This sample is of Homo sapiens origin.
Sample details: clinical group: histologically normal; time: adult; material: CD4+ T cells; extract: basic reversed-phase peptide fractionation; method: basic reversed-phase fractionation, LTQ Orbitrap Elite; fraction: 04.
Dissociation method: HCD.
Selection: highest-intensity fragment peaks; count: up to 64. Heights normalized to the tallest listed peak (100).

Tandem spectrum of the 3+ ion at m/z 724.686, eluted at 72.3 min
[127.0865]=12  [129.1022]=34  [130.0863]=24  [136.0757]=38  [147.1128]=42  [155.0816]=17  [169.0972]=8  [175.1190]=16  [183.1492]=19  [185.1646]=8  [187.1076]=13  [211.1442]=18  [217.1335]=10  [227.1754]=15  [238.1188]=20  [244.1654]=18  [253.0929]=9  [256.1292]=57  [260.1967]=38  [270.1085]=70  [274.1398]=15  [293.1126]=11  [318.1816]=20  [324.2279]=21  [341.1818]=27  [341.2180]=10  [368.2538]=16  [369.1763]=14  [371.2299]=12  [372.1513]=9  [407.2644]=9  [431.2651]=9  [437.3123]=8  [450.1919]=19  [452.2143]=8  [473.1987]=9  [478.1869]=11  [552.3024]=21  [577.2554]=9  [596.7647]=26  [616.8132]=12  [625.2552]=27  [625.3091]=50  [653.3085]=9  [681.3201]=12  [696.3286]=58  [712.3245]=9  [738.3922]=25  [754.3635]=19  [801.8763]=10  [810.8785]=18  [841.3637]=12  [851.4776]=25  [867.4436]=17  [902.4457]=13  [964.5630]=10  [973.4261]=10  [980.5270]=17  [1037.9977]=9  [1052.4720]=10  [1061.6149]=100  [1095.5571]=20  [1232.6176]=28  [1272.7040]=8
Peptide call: PGDVTNQEVHDLLSDYELK (confidence 99%)
Monoisotopic mass: 2171.0382 Da
Share of listed intensity explained: 46%
Precursor neutral mass: 2171.036 Da
Order not shown by the fragments: T5-Q7, S14-D15, Y16-E17
Assignments: a2 at 127.0865 | y1-H2O at 129.1022 | y1-NH3 at 130.0863 | imm Y at 136.0757 | y1 at 147.1128 | b2 at 155.0816 | y2 at 260.1967 | b3 at 270.1085 | a4 at 341.1818 | b4 at 369.1763 | y3-H2O at 371.2299 | int. NQE at 372.1513 | b5-H2O at 452.2143 | int. TNQE at 473.1987 | y4 at 552.3024 | b11++ at 596.7647 | y10++ at 616.8132 | b12++ at 653.3085 | b7 at 712.3245 | y6 at 754.3635 | b15-H2O++ at 801.8763 | b15++ at 810.8785 | b8 at 841.3637 | y7 at 867.4436 | y15++ at 902.4457 | y8 at 980.5270 | y18++ at 1037.9977 | y9 at 1095.5571 | y10 at 1232.6176